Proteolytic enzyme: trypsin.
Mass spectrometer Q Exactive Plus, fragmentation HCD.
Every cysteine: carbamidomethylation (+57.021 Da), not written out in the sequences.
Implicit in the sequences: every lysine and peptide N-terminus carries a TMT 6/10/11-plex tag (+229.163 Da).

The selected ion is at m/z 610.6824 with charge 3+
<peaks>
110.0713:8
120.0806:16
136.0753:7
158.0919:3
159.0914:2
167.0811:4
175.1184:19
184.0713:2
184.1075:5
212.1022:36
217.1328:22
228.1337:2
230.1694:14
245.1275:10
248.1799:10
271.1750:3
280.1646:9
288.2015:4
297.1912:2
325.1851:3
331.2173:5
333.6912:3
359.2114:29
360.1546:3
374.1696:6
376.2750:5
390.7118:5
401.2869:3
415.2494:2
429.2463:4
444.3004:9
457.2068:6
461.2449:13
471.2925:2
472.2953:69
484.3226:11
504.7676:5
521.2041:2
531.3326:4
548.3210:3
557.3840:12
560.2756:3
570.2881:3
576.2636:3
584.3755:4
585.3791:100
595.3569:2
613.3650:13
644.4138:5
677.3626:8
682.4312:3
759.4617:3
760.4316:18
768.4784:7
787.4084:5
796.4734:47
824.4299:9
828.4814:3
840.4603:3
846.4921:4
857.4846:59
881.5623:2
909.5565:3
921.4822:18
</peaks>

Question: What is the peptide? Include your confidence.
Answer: ELIPNIPFQ(+0.98)M(+15.99)LLR (secure)

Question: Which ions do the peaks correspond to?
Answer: imm(F) 120.0806, y1-NH3 158.0919, y1 175.1184, int. PN-CO 184.1075, int. PN 212.1022, int. PF-CO 217.1328, int. NI 228.1337, cleaved tag 230.1694, int. PF 245.1275, y2-NH3 271.1750, y2 288.2015, int. IPN 325.1851, a1 331.2173, b1 359.2114, int. PFQ(+0.98) 374.1696, y3 401.2869, y7-CH4SO++ 429.2463, a2 444.3004, y7++ 461.2449, b2 472.2953, y4-CH4SO 484.3226, int. PFQ(+0.98)M(+15.99) 521.2041, y4 548.3210, a3 557.3840, b3 585.3791, y5-CH4SO 613.3650, y5 677.3626, b4 682.4312, y6-CH4SO 760.4316, a5 768.4784, b5 796.4734, y6 824.4299, y7-CH4SO 857.4846, a6 881.5623, b6 909.5565, y7 921.4822